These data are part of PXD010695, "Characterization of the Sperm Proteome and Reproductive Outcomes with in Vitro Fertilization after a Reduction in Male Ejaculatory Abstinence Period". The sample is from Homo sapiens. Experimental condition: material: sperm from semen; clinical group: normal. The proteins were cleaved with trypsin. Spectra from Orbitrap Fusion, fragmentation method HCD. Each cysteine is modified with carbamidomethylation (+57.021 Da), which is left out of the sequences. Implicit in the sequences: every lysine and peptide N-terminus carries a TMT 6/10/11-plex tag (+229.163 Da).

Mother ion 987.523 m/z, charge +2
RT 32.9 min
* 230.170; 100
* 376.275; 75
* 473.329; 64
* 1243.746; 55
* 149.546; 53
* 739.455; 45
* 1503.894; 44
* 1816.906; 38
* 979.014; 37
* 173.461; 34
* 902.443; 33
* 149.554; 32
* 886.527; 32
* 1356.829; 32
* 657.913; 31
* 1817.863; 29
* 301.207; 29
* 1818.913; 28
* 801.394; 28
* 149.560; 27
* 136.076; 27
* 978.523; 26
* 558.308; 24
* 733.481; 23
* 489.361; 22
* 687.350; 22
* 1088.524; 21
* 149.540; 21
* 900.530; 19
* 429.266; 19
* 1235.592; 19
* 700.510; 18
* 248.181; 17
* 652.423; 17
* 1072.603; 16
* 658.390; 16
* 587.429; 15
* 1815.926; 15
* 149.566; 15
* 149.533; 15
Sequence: AQEENTWFSYLK [99%]
Mods: only the fixed ones
Monoisotopic mass: 1973.0300 Da
Share of listed intensity explained: 48%
Cleavages seen: 11 of 11
Assigned peaks: 136.08: imm Y; 230.17: tag ion; 301.21: b1+; 376.28: y1+; 429.27: b2+; 489.36: y2+; 558.31: b3+; 652.42: y3+; 687.35: b4+; 739.46: y4+; 801.39: b5+; 886.53: y5+; 902.44: b6+; 978.52: parent-H2O++; 979.01: parent-NH3++; 1072.60: y6+; 1088.52: b7+; 1235.59: b8+